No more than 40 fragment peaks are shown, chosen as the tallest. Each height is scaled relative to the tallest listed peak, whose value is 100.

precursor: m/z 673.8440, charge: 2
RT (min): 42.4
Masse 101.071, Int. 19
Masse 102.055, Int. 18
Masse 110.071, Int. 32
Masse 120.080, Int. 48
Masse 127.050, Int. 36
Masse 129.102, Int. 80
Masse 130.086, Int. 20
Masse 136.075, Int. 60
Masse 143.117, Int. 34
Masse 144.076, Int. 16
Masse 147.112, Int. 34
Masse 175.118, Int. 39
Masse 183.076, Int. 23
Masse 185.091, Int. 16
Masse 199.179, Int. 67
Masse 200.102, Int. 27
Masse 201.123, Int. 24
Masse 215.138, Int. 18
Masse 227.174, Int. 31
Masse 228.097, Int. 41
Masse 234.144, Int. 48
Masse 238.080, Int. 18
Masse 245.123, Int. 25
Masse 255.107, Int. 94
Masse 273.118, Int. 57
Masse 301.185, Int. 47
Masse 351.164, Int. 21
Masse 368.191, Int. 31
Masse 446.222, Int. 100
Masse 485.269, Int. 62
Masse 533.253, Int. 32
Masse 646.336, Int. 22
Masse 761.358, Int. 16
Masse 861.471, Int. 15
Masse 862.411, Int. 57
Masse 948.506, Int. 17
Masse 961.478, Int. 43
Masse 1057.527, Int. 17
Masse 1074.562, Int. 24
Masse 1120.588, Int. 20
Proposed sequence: (+57.02)-NTLVTDLSPDSK, 0.70
Annotation: 147.112: y1+; 234.144: y2+; 446.222: y4+; 533.253: y5+; 646.336: y6+; 761.358: y7+; 862.411: y8+; 961.478: y9+; 1074.562: y10+; 273.118: b2+; 485.269: b4+; 129.102: y1-H2O+; 130.086: y1-NH3+; 1057.527: y10-NH3+; 255.107: b2-H2O+; 368.191: b3-H2O+; 144.076: a1+; 245.123: a2+; 185.091: internal-SP; 201.123: internal-VT; 215.138: internal-TL

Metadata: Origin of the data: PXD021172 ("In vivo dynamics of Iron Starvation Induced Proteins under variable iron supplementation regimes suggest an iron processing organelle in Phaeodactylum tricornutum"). Source organism: Phaeodactylum tricornutum. Sample conditions: material: cells. Digestion of the proteins employed trypsin. MS used: Q Exactive Plus.